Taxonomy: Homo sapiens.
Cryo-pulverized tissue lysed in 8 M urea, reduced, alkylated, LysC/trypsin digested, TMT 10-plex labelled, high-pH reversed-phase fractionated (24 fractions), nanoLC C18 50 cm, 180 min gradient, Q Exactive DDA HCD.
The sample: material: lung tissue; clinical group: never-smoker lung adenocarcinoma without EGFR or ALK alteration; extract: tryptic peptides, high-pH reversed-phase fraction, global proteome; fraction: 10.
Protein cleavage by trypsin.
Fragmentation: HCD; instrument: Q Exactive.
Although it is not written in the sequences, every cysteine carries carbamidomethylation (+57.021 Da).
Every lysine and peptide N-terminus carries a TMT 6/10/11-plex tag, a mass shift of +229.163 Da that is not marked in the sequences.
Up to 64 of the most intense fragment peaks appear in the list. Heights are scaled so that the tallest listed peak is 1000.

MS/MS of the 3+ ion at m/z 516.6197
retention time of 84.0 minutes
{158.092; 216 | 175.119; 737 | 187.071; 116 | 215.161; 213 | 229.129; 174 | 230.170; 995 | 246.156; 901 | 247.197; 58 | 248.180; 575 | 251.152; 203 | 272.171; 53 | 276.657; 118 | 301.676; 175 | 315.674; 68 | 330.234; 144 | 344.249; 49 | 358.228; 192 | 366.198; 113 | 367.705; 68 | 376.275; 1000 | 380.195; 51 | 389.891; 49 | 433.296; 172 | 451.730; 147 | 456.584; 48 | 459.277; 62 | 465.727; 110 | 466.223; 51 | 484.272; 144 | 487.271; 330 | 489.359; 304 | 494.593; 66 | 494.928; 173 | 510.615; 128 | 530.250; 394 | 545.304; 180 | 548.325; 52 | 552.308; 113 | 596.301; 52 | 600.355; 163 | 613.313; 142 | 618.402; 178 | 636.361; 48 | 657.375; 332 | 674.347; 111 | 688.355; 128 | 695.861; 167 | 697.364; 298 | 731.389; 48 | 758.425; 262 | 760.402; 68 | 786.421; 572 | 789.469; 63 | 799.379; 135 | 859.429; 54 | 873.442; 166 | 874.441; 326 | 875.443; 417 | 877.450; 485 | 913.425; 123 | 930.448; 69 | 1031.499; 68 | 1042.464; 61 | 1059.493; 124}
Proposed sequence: RDEEGNEIK (prob. 99%)
Matched intensity: 33% | Protein match: RNA polymerase-associated protein LEO1 (LEO1, Q8WVC0) | Residues: 426-434 | Organism: Homo sapiens
Labelled peaks:
{158.092; 216 (n/a) | 175.119; 737 (n/a) | 187.071; 116 (n/a) | 215.161; 213 (n/a) | 229.129; 174 (n/a) | 230.170; 995 (intact tag) | 246.156; 901 (n/a) | 247.197; 58 (n/a) | 248.180; 575 (n/a) | 251.152; 203 (b2²⁺) | 272.171; 53 (n/a) | 276.657; 118 (n/a) | 301.676; 175 (n/a) | 315.674; 68 (b3²⁺) | 330.234; 144 (n/a) | 344.249; 49 (n/a) | 358.228; 192 (n/a) | 366.198; 113 (n/a) | 367.705; 68 (n/a) | 376.275; 1000 (y1) | 380.195; 51 (b4²⁺) | 389.891; 49 (n/a) | 433.296; 172 (n/a) | 451.730; 147 (n/a) | 456.584; 48 (n/a) | 459.277; 62 (n/a) | 465.727; 110 (b6²⁺) | 466.223; 51 (n/a) | 484.272; 144 (b2-NH3) | 487.271; 330 (n/a) | 489.359; 304 (y2) | 494.593; 66 (n/a) | 494.928; 173 (n/a) | 510.615; 128 (prec-H2O³⁺) | 530.250; 394 (b7²⁺) | 545.304; 180 (n/a) | 548.325; 52 (n/a) | 552.308; 113 (n/a) | 596.301; 52 (n/a) | 600.355; 163 (n/a) | 613.313; 142 (b3-NH3) | 618.402; 178 (y3) | 636.361; 48 (n/a) | 657.375; 332 (n/a) | 674.347; 111 (n/a) | 688.355; 128 (n/a) | 695.861; 167 (n/a) | 697.364; 298 (n/a) | 731.389; 48 (n/a) | 758.425; 262 (n/a) | 760.402; 68 (n/a) | 786.421; 572 (n/a) | 789.469; 63 (y5) | 799.379; 135 (b5-NH3) | 859.429; 54 (n/a) | 873.442; 166 (n/a) | 874.441; 326 (n/a) | 875.443; 417 (n/a) | 877.450; 485 (n/a) | 913.425; 123 (b6-NH3) | 930.448; 69 (b6) | 1031.499; 68 (a7) | 1042.464; 61 (b7-NH3) | 1059.493; 124 (b7)}